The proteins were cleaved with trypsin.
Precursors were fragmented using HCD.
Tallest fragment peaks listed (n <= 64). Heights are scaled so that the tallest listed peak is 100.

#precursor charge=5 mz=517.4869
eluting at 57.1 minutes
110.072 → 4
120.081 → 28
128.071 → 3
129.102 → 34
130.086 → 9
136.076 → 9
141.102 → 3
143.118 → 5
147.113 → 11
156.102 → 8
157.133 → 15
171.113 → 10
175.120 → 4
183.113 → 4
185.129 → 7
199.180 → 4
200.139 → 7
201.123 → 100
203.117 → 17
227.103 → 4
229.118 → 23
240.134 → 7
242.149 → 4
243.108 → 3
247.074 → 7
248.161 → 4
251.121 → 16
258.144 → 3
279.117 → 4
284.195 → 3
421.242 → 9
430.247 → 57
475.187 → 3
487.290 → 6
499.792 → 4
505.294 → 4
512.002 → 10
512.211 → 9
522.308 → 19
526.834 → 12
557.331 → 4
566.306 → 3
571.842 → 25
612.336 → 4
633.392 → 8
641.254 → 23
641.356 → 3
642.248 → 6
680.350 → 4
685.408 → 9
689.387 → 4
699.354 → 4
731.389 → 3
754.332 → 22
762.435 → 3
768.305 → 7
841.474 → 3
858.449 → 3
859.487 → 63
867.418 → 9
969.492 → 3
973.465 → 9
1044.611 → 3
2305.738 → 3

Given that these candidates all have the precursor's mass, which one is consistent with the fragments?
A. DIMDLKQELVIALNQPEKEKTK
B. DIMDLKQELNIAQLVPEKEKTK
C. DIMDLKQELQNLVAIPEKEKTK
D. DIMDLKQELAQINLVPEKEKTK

DIMDLKQELQNLVAIPEKEKTK, option C. The b and y ions that match come to 10 for A, 10 for B, 13 for C and 10 for D.

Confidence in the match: 0.99
Peak identities: y1-H2O 129.102, y1-NH3 130.086, int. VA-CO 143.118, y1 147.113, int. AI-CO 157.133, int. VA 171.113, int. AI 185.129, a2 201.123, int. PE 227.103, b2 229.118, int. EK-H2O 240.134, int. LQ 242.149, int. QN 243.108, int. MD 247.074, y2 248.161, int. EK 258.144, int. LVA 284.195, y7-H2O^2+ 421.242, y7^2+ 430.247, b4 475.187, y4-H2O 487.290, y4 505.294, y9^2+ 522.308, y10^2+ 571.842, int. PEKEK 612.336, y5 633.392, y12^2+ 685.408, y6 762.435, y7-H2O 841.474, y7 859.487, b8 973.465